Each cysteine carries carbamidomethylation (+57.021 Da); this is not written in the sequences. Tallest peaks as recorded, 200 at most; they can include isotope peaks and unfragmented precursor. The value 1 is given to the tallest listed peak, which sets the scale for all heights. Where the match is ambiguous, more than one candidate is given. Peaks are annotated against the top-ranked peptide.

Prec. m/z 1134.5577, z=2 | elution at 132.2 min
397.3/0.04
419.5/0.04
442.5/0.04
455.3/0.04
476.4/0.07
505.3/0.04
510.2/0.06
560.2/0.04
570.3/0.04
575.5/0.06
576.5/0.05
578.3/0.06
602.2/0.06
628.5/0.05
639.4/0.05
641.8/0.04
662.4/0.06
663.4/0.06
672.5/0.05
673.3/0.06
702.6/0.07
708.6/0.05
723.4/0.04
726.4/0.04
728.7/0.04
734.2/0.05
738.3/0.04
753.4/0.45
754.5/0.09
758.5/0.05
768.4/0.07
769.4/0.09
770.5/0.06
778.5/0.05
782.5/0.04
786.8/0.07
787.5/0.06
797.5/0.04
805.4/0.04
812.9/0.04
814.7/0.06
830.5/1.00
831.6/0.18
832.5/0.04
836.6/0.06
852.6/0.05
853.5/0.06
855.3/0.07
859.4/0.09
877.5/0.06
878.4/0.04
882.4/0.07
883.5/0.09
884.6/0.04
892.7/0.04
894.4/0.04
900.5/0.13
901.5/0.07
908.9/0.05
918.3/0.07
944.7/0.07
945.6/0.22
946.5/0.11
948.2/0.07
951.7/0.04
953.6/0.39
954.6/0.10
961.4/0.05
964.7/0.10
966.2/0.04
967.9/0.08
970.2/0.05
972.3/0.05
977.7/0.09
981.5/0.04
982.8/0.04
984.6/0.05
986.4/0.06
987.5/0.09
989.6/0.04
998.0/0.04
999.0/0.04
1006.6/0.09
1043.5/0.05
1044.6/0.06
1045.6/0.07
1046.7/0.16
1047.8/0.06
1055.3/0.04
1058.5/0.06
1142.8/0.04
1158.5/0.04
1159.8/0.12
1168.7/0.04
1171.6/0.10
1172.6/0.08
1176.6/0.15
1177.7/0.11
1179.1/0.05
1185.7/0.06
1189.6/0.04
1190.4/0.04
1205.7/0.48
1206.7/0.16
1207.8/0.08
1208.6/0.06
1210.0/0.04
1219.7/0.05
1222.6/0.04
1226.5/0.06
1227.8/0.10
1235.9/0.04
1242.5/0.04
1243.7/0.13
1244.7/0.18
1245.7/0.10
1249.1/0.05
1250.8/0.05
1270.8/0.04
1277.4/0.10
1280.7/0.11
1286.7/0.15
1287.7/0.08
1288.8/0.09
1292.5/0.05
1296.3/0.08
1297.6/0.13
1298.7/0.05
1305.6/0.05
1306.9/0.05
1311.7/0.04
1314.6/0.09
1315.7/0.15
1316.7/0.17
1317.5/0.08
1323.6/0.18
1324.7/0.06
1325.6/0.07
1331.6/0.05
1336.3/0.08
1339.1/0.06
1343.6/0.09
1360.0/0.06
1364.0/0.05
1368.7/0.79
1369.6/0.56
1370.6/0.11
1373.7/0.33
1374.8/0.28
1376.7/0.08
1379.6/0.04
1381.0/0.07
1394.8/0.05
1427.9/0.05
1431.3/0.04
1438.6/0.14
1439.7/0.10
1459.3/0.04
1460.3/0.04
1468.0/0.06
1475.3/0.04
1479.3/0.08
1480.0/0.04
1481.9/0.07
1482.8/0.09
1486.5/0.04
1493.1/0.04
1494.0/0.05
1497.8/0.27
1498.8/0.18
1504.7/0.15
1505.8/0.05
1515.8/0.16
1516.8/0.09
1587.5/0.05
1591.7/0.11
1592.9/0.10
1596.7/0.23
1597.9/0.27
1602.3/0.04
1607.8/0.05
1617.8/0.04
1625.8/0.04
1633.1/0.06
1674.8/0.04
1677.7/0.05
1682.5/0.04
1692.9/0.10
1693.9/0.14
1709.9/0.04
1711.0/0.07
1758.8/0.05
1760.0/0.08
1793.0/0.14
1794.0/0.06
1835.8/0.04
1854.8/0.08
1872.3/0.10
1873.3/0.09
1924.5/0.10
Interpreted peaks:
476.4  y4
575.5  y5
662.4  y6
830.5  y8
945.6  y9
1205.7  y11
1368.7  y12
1596.7  y14
1709.9  y15
900.5  b8
1176.6  b10
1323.6  b11
1438.6  b12
1693.9  b15
769.4  b7-H2O
882.4  b8-H2O
883.5  b8-NH3
1305.6  b11-H2O
831.6  y8 isotope
884.6  b8-NH3 isotope
901.5  b8 isotope
946.5  y9 isotope
1177.7  b10 isotope
1206.7  y11 isotope
1324.7  b11 isotope
1369.6  y12 isotope
1439.7  b12 isotope
1597.9  y14 isotope
Likeliest peptide: NSDELLDIYIM[+15.9949]DPASVMVAR, probability 90%
Formula: C97H158N24O34S2; Calculated mass: 2267.0814 Da; Mass error: +8.6 ppm; Explained intensity: 31%; Bonds covered: 10 of 19; Source protein: NOL1/NOP2/Sun domain family member 4 (B9G79_13510, A0A1Z3NAL7); Protein's organism: Bdellovibrio bacteriovorus

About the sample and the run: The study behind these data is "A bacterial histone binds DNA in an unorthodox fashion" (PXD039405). The sample: organism: Bdellovibrio bacteriovorus; material: cells; extract: sucrose gradient top fraction (soluble cytosolic proteins); method: LTQ Orbitrap Velos, CID, 120 min stepped gradient. enzyme=trypsin. Fragmentation method: CID. Fragment masses are of low resolution, good to about 0.5 m/z.